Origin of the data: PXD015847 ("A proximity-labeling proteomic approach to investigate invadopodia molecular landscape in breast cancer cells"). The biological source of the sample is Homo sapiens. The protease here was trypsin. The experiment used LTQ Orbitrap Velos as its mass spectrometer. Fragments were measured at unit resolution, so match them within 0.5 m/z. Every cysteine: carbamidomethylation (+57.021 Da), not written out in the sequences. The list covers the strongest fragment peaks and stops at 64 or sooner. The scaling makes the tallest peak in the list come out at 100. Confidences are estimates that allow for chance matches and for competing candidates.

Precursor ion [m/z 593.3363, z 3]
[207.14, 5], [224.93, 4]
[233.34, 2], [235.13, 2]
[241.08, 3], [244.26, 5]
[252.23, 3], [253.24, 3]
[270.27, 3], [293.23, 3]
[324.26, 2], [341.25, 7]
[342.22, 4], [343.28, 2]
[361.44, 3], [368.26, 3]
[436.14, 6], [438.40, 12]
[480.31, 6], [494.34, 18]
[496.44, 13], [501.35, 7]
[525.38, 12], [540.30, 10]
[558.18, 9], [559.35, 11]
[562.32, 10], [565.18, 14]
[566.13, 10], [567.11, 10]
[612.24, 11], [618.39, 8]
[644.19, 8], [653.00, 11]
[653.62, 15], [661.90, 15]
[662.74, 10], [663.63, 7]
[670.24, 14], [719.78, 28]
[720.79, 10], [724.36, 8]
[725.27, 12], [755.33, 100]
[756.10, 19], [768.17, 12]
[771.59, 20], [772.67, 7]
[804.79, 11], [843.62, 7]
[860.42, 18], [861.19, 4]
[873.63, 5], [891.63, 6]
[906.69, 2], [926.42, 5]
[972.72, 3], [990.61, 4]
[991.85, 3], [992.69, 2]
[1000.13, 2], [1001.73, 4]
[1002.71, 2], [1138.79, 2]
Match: [Acetyl]-QVAVRPQSVFVSPPPK
Posterior probability: 0.80
Alternative assignments: anything else - 0.20
Measured neutral mass: 1776.987 Da
Fragment assignments: 244.26 is y2; 438.40 is y4; 525.38 is y5; 771.59 is y7; 436.14 is y8^2; 670.24 is y12^2; 755.33 is y14^2; 804.79 is y15^2; 270.27 is b2; 768.17 is b14^2; 252.23 is b2-H2O; 253.24 is b2-NH3; 990.61 is b9-NH3; 618.39 is b11-H2O^2; 719.78 is y13^2 or b13^2; 772.67 is y7 M+1